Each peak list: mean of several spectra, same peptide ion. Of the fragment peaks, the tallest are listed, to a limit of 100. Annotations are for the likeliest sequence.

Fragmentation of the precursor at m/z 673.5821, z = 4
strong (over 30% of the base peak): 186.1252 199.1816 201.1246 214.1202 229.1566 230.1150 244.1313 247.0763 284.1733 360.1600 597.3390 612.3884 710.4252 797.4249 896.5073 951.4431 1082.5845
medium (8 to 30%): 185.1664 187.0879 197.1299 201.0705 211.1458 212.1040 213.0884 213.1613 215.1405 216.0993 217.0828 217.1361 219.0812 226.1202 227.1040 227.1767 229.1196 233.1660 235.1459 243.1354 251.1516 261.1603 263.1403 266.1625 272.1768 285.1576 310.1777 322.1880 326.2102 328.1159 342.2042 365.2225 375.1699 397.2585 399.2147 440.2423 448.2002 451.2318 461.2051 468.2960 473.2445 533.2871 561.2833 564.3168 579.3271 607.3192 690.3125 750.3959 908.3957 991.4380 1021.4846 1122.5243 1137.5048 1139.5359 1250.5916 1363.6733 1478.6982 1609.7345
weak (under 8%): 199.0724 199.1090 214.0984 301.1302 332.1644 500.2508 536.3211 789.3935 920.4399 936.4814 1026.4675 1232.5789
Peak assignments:
284.1733: y2
397.2585: y3
468.2960: y4
597.3390: y5
710.4252: y6
896.5073: y7
1082.5845: y8
247.0763: b2
360.1600: b3
473.2445: b4
920.4399: b7
1609.7345: b13
266.1625: y2-H2O
579.3271: y5-H2O
440.2423: y7-NH3++
533.2871: y8-NH3++
1139.5359: b18-NH3++
219.0812: a2
332.1644: a3
322.1880: int(ALH)
342.2042: int(DII)
448.2002: int(FYH)
451.2318: int(EALH)
461.2051: int(PTFD)
500.2508: int(WIEA)
561.2833: int(IFYH)
690.3125: int(PTFDTQ)
Best hit: MDIIFYHPTFDTQWWIEALHK (prob. 0.99)
Molecular formula: C130H179N29O32S
Share of listed intensity explained: 37%
Backbone bonds with an ion: 11 of 20

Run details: The sample material stems from Escherichia coli. The spectra were recorded with HCD fragmentation.